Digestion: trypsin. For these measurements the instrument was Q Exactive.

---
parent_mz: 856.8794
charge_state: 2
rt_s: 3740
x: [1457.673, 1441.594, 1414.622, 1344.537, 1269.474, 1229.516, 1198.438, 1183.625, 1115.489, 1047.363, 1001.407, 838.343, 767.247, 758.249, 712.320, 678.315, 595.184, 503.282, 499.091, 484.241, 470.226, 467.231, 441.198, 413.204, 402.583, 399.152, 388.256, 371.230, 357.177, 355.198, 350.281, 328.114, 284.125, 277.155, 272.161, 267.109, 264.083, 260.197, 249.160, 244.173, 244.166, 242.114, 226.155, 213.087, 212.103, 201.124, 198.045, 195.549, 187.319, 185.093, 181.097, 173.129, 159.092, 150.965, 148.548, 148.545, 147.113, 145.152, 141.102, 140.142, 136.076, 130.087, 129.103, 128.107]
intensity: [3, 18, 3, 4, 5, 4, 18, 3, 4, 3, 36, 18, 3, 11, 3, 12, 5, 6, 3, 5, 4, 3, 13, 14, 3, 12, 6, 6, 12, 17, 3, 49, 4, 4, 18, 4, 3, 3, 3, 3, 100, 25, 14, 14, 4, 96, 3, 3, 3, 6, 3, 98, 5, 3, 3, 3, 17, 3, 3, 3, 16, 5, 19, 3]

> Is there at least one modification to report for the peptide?
Yes. Present: carbamidomethylation on C9.

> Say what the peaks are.
129.103 [y1-H2O]; 130.087 [y1-NH3]; 136.076 [imm(Y)]; 147.113 [y1]; 173.129 [a2]; 185.093 [int(PD-CO)]; 201.124 [b2]; 213.087 [int(PD)]; 226.155 [y2-H2O]; 244.166 [y2]; 249.160 [int(IY-CO)]; 272.161 [b3]; 277.155 [int(IY)]; 284.125 [int(APD)]; 328.114 [int(PDD)]; 399.152 [int(APDD)]; 441.198 [int(PDDI)]; 484.241 [b5]; 678.315 [y6]; 838.343 [y7]; 1001.407 [y8]; 1229.516 [y10]; 1344.537 [y11]; 1441.594 [y12]

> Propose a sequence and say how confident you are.
TVAPDDIYC(+57.02)MTSDPK, probability 99%

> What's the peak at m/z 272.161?
The annotation at m/z 272.161 is b3, which stands for the first 3 residues (TVA), charge 1+.

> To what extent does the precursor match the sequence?
The m/z calculates to 856.8789, so the error is +0.5 ppm.

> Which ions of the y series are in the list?
y1, y2, y6, y7, y8, y10, y11 and y12.

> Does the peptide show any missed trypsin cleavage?
Count: 0.